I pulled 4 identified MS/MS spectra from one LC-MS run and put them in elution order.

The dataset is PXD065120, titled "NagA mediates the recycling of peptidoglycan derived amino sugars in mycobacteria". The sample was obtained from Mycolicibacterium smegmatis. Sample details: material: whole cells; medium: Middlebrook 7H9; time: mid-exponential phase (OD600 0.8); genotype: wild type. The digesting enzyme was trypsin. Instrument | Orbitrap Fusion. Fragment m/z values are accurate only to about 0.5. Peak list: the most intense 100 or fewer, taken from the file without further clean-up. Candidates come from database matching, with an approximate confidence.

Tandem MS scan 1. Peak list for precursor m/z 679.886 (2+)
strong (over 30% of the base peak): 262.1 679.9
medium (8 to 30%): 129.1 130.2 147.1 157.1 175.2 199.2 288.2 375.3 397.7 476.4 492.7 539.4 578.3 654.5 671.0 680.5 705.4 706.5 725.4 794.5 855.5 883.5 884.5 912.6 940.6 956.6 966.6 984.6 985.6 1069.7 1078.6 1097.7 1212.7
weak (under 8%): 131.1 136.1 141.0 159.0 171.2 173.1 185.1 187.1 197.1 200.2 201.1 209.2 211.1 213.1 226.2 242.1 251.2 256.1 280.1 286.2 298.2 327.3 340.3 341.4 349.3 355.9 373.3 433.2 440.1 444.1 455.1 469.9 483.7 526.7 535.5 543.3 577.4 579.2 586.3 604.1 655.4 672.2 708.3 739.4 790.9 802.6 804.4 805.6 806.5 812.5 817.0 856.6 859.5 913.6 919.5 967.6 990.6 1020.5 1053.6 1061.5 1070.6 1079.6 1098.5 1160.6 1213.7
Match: RVIGIDASATIDK
P(correct): 99%
Monoisotopic mass: 1357.7565 Da
Intensity explained: 34%
Protein: 1-aminocyclopropane-1-carboxylate deaminase (MSMEG_6740, A0R710)
What each peak is: y(1) (147.1) | y(2) (262.1) | y(3) (375.3) | y(4) (476.4) | y(7) (705.4) | y(10) (990.6) | b(2) (256.1) | b(5) (539.4) | b(6) (654.5) | b(8) (812.5) | b(9) (883.5) | b(10) (984.6) | b(11) (1097.7) | b(12) (1212.7) | b(8)-18 (794.5) | b(10)-18 (966.6) | a(1) or y(1)-18 (129.1) | p-18^2 (671.0) | b(6) M+1 (655.4) | b(10) M+1 (985.6) | b(11) M+1 (1098.5) | b(12) M+1 (1213.7)

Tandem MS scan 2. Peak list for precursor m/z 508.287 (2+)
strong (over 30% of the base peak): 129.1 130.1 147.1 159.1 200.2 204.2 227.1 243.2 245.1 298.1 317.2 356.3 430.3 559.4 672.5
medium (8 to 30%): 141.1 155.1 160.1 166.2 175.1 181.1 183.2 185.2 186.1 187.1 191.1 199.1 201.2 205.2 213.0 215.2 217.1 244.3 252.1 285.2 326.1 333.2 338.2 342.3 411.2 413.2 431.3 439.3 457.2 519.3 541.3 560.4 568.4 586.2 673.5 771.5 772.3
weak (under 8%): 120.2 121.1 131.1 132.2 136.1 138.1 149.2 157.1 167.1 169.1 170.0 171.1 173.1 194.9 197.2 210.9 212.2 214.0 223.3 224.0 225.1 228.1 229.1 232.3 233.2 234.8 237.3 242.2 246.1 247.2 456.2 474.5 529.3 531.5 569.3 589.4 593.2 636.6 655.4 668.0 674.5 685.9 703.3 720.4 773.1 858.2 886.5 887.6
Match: EDVLEILGK
P(correct): 99%
Monoisotopic mass: 1014.5597 Da
Intensity explained: 49%
Protein: Sulfurtransferase (MSMEG_1809, A0QTE3)
What each peak is: y(1) (147.1) | y(2) (204.2) | y(3) (317.2) | y(4) (430.3) | y(5) (559.4) | y(6) (672.5) | y(7) (771.5) | y(8) (886.5) | b(2) (245.1) | b(4) (457.2) | b(5) (586.2) | y(1)-18 (129.1) | y(1)-17 (130.1) | y(2)-18 (186.1) | y(5)-18 (541.3) | b(2)-18 (227.1) | b(3)-18 (326.1) | b(4)-18 (439.3) | a(2) (217.1) | y(4) M+1 (431.3) | y(5) M+1 (560.4) | y(6) M+1 (673.5) | y(7) M+1 (772.3) | y(8) M+1 (887.6)

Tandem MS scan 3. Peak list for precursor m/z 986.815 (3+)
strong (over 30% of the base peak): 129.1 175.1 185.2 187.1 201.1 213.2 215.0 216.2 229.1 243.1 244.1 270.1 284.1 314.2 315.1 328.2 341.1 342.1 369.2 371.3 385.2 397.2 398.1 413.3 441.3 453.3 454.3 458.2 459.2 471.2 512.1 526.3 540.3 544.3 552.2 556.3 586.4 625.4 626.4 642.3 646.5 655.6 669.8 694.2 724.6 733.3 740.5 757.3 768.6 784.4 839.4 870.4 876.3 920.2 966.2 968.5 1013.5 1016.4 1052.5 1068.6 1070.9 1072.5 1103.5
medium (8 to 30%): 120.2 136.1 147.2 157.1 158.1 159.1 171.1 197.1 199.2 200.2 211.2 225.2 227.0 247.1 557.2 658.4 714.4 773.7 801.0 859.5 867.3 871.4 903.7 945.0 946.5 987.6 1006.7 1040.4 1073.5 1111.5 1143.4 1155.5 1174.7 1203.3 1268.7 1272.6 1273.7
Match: ELVELAVLAESAGMDSATVSDHFQPWR
P(correct): 99%
Monoisotopic mass: 2957.4229 Da
Intensity explained: 25%
Protein: F420-dependent glucose-6-phosphate dehydrogenase (fgd, A0QQJ4)
What each peak is: y(1) (175.1) | y(3) (458.2) | y(5) (733.3) | y(6) (870.4) | y(8) (1072.5) | y(10) (1272.6) | y(13)^2 (773.7) | y(14)^2 (839.4) | y(15)^2 (867.3) | y(17)^2 (946.5) | b(2) (243.1) | b(3) (342.1) | b(4) (471.2) | b(13)^2 (642.3) | y(1)-18 (157.1) | y(1)-17 (158.1) | b(2)-18 (225.2) | a(3) (314.2) | y(4) or y(9)^2 (586.4) | imm(W) (159.1) | y(6) M+1 (871.4) | y(8) M+1 (1073.5) | y(10) M+1 (1273.7)

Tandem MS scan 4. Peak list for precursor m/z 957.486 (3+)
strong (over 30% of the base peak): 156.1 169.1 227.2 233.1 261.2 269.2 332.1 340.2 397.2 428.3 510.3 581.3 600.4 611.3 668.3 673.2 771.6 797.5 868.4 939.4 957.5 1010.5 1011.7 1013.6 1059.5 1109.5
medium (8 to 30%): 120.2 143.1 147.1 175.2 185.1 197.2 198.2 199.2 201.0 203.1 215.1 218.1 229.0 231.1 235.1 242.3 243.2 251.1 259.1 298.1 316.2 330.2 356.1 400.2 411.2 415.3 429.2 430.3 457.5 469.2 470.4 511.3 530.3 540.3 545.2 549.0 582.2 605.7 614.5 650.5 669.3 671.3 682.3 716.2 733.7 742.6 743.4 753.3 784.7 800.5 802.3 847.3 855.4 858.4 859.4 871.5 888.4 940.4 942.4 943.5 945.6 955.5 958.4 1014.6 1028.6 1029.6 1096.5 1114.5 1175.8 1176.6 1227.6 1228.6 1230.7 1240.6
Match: FLAPEIEAAATMVGTGAMVAAAESAIGALH
P(correct): 99%
Monoisotopic mass: 2869.4354 Da
Intensity explained: 45%
Protein: Histidine ammonia-lyase (hutH, A0QRN7)
What each peak is: y(1) (156.1) | y(2) (269.2) | y(3) (340.2) | y(4) (397.2) | y(4)^2 (199.2) | y(5) (510.3) | y(6) (581.3) | y(7) (668.3) | y(8) (797.5) | y(9) (868.4) | y(10) (939.4) | y(10)^2 (470.4) | y(11) (1010.5) | y(12) (1109.5) | y(13) (1240.6) | b(2) (261.2) | b(3) (332.1) | b(6) (671.3) | b(7) (800.5) | b(8) (871.5) | b(9) (942.4) | b(10) (1013.6) | b(11) (1114.5) | y(2)-18 (251.1) | b(4)-18 (411.2) | b(5)-18 (540.3) | b(12)-18 (1227.6) | b(16)-18^2 (771.6) | a(2) (233.1) | a(5) (530.3) | y(7) M+1 (669.3) | y(10) M+1 (940.4) | b(9) M+1 (943.5) | b(10) M+1 (1014.6) | b(12)-18 M+1 (1228.6)